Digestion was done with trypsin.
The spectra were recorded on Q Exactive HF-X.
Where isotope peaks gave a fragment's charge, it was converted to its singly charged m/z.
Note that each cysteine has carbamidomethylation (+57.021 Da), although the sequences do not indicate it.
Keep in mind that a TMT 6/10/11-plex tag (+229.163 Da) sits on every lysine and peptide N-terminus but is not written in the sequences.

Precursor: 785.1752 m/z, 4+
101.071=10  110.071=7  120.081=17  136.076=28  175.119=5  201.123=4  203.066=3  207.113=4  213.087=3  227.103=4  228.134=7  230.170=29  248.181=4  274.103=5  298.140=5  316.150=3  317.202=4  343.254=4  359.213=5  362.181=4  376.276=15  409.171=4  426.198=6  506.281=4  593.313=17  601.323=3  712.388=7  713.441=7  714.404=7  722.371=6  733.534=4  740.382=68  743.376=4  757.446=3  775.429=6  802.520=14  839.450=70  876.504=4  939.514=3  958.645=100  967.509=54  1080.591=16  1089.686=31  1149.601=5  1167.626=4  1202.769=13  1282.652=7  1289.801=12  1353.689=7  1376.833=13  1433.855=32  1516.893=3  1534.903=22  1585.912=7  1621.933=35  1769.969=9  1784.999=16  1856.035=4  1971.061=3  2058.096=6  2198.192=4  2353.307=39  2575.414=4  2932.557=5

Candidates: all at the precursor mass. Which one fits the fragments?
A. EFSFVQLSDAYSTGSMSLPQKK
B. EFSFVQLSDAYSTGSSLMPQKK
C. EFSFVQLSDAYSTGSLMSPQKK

Option B. A count of matched b and y ions gives 22 for A, 24 for B and 22 for C.

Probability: 99%
Fragment matches: y4 = 958.645 | b5 = 839.450 | b4 = 740.382 | b6 = 967.509 | y11 = 1621.933 | y9 = 1433.855 | y5 = 1089.686 | intact tag = 230.170 | immonium Y = 136.076 | y10 = 1534.903 | immonium F = 120.081 | b3 = 593.313 | b7 = 1080.591 | y12 = 1784.999 | y1 = 376.276 | y6 = 1202.769 | y8 = 1376.833 | y7 = 1289.801 | immonium Q = 101.071 | int. VQ = 228.134 | b10 = 1353.689 | b9 = 1282.652 | a4 = 712.388 | y15 = 2058.096 | b4-18 = 722.371 | b1 = 359.213 | int. LSD-18 = 298.140 | int. SDA = 274.103 | y13 = 1856.035 | b8 = 1167.626 | y2 = 733.534 | b2 = 506.281 | int. YSTG = 409.171 | int. LS = 201.123 | int. SD = 203.066 | int. LSD = 316.150 | a6 = 939.514 | y14 = 1971.061 | y10-18 = 1516.893